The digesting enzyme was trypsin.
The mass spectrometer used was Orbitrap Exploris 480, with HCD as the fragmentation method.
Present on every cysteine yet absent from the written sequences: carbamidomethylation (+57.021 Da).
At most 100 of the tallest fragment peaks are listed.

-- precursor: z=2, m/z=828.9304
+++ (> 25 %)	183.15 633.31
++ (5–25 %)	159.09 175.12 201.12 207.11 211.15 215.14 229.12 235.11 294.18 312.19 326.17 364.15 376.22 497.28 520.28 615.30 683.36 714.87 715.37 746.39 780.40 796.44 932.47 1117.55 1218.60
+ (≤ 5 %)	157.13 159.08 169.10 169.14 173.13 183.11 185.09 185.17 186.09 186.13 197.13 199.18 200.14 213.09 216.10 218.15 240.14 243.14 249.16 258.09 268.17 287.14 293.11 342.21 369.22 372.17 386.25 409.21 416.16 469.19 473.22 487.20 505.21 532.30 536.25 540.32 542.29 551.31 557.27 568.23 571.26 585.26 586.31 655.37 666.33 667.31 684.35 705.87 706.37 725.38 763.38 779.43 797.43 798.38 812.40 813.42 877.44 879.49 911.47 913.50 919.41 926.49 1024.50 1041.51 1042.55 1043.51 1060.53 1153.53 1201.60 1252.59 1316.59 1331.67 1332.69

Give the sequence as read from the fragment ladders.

The precursor's neutral mass is 1655.846 Da, given m/z 828.9304 and charge 2+.

y ladder from the C-terminus, baseline water + proton = 19.018:
y2 218.15: +199.13 = a gap (could be A + K, in either order)
y4 376.22: +158.07 = a gap (could be A + S, or G + T, in either order)
y5 536.25: +160.03 = C(+57.02)
y6 633.31: +97.06 = P
y7 746.39: +113.08 = L/I
y8 932.47: +186.08 = W
y9 1060.53: +128.06 = Q
y10 1117.55: +57.02 = G
y11 1218.60: +101.05 = T
y12 1331.67: +113.07 = L/I
From the final y ion to the full peptide (MH+): 325.18 = an unresolved gap

Reading from the N-terminal end, the b series starts at a proton (1.007):
b2 229.12: +228.11 = a gap (could be D + L/I, or E + V, or M + P, in either order)
b3 326.17: +97.05 = P
b ion 725.38: +399.21 = an unresolved gap
b ion 911.47: +186.09 = W

What the steps support is {228.11}PLTGQWLPC{158.07}{199.13}; they leave the rest open. Each L may be isoleucine.

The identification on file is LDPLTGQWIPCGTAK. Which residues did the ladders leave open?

LD weighs 228.111, for the gap of 228.11.
GT weighs 158.069, for the gap of 158.07.
AK weighs 199.132, for the gap of 199.13.
Peptide mass: 1655.834 Da (calculated).

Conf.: 0.99
Labelled peaks: 159.08 TG internal | 159.09 immonium W | 183.15 PL-CO internal | 185.09 DP-CO internal | 186.09 GQ internal | 197.13 LT-H2O internal | 200.14 y2-H2O | 201.12 a2 | 211.15 PL internal | 213.09 DP internal | 215.14 LT internal | 218.15 y2 | 229.12 b2 | 258.09 PC internal | 287.14 TGQ internal | 294.18 PLT-H2O internal | 312.19 PLT internal | 326.17 b3 | 372.17 GQW internal | 376.22 y4 | 416.16 PCGT internal | 473.22 TGQW internal | 487.20 PCGTA internal | 497.28 PLTGQ internal | 536.25 y5 | 615.30 y6-H2O | 633.31 y6 | 705.87 y13-H2O++ | 706.37 y13-NH3++ | 714.87 y13++ | 715.37 y13++ isotope | 725.38 b7 | 746.39 y7 | 763.38 y14-H2O++ | 911.47 b8 | 932.47 y8 | 1043.51 y9-NH3 | 1060.53 y9 | 1117.55 y10 | 1218.60 y11 | 1331.67 y12 | 1332.69 y12 isotope